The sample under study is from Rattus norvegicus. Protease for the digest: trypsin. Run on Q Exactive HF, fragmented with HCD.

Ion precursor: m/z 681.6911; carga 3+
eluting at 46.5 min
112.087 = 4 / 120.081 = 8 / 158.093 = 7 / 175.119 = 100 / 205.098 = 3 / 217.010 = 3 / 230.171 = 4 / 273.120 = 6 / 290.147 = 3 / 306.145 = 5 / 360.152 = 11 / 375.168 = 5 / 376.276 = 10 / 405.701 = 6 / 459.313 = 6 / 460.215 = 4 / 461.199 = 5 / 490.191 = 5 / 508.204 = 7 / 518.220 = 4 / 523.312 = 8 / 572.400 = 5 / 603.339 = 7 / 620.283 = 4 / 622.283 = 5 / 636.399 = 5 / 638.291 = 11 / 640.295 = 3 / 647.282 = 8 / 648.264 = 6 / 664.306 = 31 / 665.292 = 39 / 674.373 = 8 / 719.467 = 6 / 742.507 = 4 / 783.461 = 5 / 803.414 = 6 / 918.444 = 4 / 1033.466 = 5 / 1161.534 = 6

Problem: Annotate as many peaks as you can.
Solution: 376.276 y1 +K(tmt), 523.312 y2 +M(ox), 636.399 y3 +L, 783.461 y4 +F, 603.339 b3 +(tmt)-EIM, 674.373 b4 +A, 803.414 b5 +E, 918.444 b6 +D, 1033.466 b7 +D, 1161.534 b8 +Q, 459.313 y2-CH4SO, 572.400 y3-CH4SO, 719.467 y4-CH4SO, 120.081 immonium F, 230.171 tag ion

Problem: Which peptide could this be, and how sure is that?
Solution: (tmt)-EIMAEDDQVFLM(ox)K(tmt)
Certainty: 99%

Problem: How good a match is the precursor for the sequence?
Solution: The mass error is +2.2 ppm, as the calculated m/z is 681.6896.